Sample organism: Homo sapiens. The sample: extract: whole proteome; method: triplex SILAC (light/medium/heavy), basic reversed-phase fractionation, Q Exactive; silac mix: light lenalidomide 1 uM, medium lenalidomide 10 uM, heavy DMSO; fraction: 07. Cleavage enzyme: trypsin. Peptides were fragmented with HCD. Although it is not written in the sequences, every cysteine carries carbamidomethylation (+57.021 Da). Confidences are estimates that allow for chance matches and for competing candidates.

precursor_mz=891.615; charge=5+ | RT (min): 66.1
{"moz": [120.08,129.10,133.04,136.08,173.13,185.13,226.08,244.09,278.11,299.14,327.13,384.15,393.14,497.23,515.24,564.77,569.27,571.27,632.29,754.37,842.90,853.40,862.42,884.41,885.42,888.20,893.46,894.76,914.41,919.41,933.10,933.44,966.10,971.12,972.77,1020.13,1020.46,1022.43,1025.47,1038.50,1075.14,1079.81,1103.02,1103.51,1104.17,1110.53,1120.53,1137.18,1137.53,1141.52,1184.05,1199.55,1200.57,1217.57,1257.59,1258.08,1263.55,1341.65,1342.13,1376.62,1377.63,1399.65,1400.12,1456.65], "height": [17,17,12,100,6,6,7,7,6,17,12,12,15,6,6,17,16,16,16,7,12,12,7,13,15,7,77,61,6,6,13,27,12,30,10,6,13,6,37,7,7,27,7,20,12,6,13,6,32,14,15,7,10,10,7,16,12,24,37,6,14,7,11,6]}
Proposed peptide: ENSALKECLTAYYNDPAFYEECKMEYLKEREEFRK
Confidence: probable
Molecular formula: C196H293N49O64S3 | Intensity explained: 61% | Protein: COX assembly mitochondrial protein homolog (CMC1, Q7Z7K0) | Position in protein: 56-90 | Organism: Homo sapiens | Order taken from the database: E1-N2, S3-L5, K6-L9, Y19-C22, K23-K35
Fragment ions:
893.46	y13++
1184.05	y17++
1257.59	y18++
862.42	y19+++
1341.65	y20++
894.76	y20+++
933.10	y21+++
971.12	y22+++
1025.47	y23+++
1079.81	y24+++
1103.51	y25+++
1137.18	y26+++
244.09	b2
515.24	b5
1217.57	b11
129.10	y1-H2O
226.08	b2-H2O
384.15	b4-H2O
497.23	b5-H2O
754.37	b7-H2O
914.41	b8-H2O
564.77	b10-H2O++
1199.55	b11-H2O
1200.57	b11-NH3
888.20	precursor-NH3^5
185.13	internal-AL
278.11	internal-YN
299.14	internal-YY-CO
327.13	internal-YY
393.14	internal-YND
120.08	immonium F
133.04	immonium C(cam)
136.08	immonium Y